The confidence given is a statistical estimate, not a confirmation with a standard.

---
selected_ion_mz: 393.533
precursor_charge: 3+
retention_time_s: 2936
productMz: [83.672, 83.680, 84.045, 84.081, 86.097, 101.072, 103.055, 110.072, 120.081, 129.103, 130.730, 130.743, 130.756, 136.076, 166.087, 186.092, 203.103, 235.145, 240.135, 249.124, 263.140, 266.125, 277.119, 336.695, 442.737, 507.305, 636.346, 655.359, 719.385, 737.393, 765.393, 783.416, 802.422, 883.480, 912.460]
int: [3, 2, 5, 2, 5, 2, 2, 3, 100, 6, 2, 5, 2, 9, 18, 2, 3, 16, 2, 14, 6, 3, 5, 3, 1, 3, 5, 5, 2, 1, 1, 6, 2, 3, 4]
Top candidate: FEKIHQETF (almost certain)
Modifications: none
Molecular formula: C55H79N13O16
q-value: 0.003
Species: Homo sapiens
Measured neutral mass: 1177.577 Da
Stretches of unproven order: F1-E2, K3-H5
Peak assignments:
imm(E-18): 84.045
imm(K-17): 84.081
imm(L/I): 86.097
imm(Q): 101.072
imm(H): 110.072
imm(F): 120.081
y1: 166.087
a2: 249.124
HQ internal: 266.125
b2: 277.119
y7-18(2+): 442.737
KIHQ internal: 507.305
b5: 655.359
b6: 783.416
b7: 912.460

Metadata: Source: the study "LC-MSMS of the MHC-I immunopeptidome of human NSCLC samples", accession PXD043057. Organism: Homo sapiens. Recorded for this sample: material: lung tumor tissue; clinical group: non-small cell lung carcinoma; extract: MHC class I immunoprecipitation (W6/32), eluted peptides. Measurement was carried out with no protease digestion. Instrument: orbitrap.